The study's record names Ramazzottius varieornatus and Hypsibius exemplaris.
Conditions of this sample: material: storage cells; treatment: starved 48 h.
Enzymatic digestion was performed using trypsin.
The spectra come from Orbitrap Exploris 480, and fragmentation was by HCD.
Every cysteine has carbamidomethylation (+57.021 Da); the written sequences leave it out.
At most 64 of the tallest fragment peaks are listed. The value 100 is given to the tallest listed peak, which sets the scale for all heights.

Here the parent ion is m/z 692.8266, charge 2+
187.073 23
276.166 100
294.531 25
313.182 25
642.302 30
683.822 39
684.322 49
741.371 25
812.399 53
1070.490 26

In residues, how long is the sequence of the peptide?
13 residues long.

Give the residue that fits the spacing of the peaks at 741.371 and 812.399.
Difference 71.028, in line with alanine (A) (residue mass 71.037).

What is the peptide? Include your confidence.
EGKEEAVHGGDTR
Confidence in the match: very strong, 99%

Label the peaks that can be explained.
mz,ion
187.073,b2
276.166,y2
642.302,y6
683.822,parent-18^2
684.322,parent-17^2
741.371,y7
812.399,y8
1070.490,y10

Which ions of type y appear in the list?
y2, y6, y7, y8 and y10.